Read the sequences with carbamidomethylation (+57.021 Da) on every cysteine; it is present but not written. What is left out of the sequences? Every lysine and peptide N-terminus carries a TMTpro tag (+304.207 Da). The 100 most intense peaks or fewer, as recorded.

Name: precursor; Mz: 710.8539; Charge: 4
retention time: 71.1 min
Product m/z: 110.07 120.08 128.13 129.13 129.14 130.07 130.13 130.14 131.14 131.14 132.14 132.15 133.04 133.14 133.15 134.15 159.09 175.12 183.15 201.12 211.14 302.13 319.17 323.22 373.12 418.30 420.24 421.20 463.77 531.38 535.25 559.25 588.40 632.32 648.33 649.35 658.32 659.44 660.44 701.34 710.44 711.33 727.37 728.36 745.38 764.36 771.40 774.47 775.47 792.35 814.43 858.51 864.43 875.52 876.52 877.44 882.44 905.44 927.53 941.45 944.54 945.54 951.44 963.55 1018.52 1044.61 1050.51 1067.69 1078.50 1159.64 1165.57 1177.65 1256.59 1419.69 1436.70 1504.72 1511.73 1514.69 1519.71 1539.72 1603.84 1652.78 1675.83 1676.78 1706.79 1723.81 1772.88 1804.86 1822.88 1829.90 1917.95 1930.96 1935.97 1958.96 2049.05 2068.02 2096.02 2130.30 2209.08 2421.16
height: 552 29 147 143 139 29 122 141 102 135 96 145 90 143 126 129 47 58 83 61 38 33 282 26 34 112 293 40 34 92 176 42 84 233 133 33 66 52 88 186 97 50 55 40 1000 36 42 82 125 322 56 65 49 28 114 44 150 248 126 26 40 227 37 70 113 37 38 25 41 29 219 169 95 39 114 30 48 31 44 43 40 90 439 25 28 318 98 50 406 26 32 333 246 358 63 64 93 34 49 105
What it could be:
1. DPDCLLVATDRDPWHPLTDGSR (prob. 99%)
Modified residues: only the fixed ones
Formula: C116[13C]7H191N33[15N]2O40S
Error: -0.7 ppm
Bonds covered: 16 of 21
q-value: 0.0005
Neutral mass: 2839.386 Da
Order taken from the database: P2-D3, T9-D10, R11-D12, T18-D19, G20-S21
Assigned peaks: 175.12 is y1; 319.17 is y3; 535.25 is y5; 648.33 is y6; 745.38 is y7; 882.44 is y8; 1165.57 is y10; 1436.70 is y12; 1652.78 is y14; 1723.81 is y15; 1822.88 is y16; 1935.97 is y17; 2049.05 is y18; 2209.08 is y19; 2421.16 is y21; 420.24 is b1; 632.32 is b3; 792.35 is b4; 905.44 is b5; 1018.52 is b6; 1675.83 is b12; 1772.88 is b13; 1958.96 is b14; 2096.02 is b15; 727.37 is y7-H2O; 728.36 is y7-NH3; 864.43 is y8-H2O; 1050.51 is y9-H2O; 1706.79 is y15-NH3; 1804.86 is y16-H2O; 1917.95 is y17-H2O; 764.36 is a4; 877.44 is a5; 1930.96 is a14; 2068.02 is a15; 183.15 is PL-CO internal; 211.14 is PL internal; 373.12 is PDC internal; 421.20 is PWH internal; 110.07 is Imm-H; 133.04 is Imm-C(cam); 159.09 is Imm-W; 128.13 is tag reporter; 129.13 is tag reporter; 129.14 is tag reporter; 130.13 is tag reporter; 130.14 is tag reporter; 131.14 is tag reporter; 131.14 is tag reporter; 132.14 is tag reporter; 132.15 is tag reporter; 133.14 is tag reporter; 133.15 is tag reporter; 134.15 is tag reporter

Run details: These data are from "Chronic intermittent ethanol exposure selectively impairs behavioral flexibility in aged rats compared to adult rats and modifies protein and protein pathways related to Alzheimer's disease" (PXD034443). Species of origin: Rattus norvegicus. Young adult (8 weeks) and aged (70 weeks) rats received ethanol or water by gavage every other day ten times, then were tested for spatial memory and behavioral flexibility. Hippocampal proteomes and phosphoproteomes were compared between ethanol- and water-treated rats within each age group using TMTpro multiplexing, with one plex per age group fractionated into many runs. The enzyme used for digestion was trypsin. Data were collected on Q Exactive HF.